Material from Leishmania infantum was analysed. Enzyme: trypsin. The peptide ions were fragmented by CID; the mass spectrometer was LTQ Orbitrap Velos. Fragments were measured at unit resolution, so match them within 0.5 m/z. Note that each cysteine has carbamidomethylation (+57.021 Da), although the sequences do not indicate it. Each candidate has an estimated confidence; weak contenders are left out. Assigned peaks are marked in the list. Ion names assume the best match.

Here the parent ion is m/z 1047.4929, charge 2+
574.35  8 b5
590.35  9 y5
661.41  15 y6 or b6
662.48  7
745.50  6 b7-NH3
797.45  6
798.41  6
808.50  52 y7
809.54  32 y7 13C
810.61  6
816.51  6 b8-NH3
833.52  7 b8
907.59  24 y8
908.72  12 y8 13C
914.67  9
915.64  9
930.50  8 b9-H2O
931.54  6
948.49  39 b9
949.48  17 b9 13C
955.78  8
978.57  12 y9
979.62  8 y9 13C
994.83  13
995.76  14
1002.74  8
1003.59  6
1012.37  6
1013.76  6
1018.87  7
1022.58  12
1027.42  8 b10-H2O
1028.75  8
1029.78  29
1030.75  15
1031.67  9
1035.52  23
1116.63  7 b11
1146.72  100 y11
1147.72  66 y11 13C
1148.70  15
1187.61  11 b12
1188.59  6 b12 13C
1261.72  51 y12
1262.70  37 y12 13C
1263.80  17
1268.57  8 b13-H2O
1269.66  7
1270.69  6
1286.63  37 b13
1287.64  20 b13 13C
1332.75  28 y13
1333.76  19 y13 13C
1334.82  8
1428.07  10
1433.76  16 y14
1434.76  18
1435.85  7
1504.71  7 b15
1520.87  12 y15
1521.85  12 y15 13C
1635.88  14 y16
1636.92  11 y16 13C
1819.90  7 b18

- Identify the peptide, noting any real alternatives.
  {"ANCIDSTADPAAVFASEVQK": "near certain"}

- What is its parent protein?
  Putative fibrillarin (LINJ_19_0090, E9AGR2), residues 240 to 259.